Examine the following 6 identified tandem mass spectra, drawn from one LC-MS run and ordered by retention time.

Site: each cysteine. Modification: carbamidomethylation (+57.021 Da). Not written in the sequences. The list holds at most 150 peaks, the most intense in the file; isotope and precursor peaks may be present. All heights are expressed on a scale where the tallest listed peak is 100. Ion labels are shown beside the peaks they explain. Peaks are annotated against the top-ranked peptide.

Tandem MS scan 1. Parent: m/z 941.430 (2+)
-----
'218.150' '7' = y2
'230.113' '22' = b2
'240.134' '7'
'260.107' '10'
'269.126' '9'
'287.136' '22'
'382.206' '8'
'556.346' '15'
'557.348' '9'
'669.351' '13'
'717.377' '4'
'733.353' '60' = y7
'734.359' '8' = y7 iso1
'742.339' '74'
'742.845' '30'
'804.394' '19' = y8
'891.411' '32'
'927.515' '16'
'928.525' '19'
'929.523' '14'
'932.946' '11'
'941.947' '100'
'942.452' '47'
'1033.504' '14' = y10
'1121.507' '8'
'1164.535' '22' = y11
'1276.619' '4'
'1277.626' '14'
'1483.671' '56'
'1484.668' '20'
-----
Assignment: TQSAACVMTQAPGM[+15.9949]VDAK
Assignment confidence: highly likely, 90%
Likely also present: GQTLPAGHTEPSFGPCAR [z=2] - b3 287.136, y8 891.411, y10 1121.507, y14 1483.671

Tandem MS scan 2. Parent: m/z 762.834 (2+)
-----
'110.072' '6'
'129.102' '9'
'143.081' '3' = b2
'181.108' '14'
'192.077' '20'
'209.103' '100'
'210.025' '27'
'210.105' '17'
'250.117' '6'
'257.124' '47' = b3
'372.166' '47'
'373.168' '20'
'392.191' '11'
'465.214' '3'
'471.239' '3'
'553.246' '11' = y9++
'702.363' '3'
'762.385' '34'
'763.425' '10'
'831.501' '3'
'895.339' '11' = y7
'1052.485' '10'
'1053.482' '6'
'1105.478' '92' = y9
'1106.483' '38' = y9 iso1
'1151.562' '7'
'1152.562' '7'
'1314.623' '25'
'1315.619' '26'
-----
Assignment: AANYPLTEDDMER
Assignment confidence: highly likely, 90%

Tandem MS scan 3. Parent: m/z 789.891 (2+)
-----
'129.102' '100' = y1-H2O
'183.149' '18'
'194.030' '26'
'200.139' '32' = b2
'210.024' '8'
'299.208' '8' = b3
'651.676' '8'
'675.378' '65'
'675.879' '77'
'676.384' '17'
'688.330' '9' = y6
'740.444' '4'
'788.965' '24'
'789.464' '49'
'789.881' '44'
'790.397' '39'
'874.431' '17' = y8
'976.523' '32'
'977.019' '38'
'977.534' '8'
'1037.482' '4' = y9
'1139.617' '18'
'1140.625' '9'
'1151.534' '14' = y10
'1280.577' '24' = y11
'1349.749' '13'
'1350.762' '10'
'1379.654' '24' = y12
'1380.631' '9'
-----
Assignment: AKVENYSVSYSGFK
Assignment confidence: highly likely, 90%

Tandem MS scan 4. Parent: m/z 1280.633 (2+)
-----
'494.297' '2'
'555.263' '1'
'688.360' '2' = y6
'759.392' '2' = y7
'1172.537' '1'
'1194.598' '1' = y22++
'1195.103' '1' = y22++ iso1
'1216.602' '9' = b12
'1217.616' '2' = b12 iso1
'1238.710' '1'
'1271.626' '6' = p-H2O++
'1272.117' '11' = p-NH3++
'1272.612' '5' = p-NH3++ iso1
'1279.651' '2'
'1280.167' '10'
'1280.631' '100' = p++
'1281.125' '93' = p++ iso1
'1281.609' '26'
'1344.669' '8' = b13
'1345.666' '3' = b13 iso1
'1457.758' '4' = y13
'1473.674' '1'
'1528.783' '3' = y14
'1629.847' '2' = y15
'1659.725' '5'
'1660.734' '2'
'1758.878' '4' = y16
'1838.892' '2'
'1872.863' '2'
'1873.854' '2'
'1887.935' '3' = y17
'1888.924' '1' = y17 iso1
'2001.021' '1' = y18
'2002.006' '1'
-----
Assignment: ATKGSDIEETALQTNLEAAEEIAR
Assignment confidence: highly likely, 90%

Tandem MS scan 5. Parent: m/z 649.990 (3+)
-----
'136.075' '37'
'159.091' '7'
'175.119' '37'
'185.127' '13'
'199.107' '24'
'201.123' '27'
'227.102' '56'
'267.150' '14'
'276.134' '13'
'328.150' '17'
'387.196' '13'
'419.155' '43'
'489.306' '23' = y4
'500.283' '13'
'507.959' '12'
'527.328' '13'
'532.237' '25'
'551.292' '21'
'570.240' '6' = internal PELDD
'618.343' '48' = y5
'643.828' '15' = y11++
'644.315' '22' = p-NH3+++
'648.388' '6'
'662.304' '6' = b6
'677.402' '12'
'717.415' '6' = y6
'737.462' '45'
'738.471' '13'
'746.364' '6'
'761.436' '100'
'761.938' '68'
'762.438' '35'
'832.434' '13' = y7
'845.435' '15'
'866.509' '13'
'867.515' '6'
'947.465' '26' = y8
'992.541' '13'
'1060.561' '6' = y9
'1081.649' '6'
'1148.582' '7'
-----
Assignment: ADFQSLPELDDVETQLK
Assignment confidence: highly likely, 90%

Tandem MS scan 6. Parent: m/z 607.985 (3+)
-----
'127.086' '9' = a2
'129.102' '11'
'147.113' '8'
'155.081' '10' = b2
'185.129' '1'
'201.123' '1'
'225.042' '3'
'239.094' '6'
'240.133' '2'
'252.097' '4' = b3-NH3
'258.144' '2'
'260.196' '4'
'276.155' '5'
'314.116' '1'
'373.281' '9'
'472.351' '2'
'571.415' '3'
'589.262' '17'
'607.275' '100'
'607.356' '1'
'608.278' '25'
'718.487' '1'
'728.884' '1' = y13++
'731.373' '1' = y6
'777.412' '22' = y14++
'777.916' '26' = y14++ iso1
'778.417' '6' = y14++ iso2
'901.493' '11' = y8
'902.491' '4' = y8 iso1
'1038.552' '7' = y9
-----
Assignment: GPNPGTFLHGLLEWAGR
Assignment confidence: highly likely, 90%

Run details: Species: Pseudomonas putida KT2440. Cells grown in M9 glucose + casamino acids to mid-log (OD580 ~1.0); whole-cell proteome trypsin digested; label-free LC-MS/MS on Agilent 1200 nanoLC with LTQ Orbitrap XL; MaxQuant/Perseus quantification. Protein digestion was performed with trypsin. MS/MS acquired on LTQ Orbitrap XL.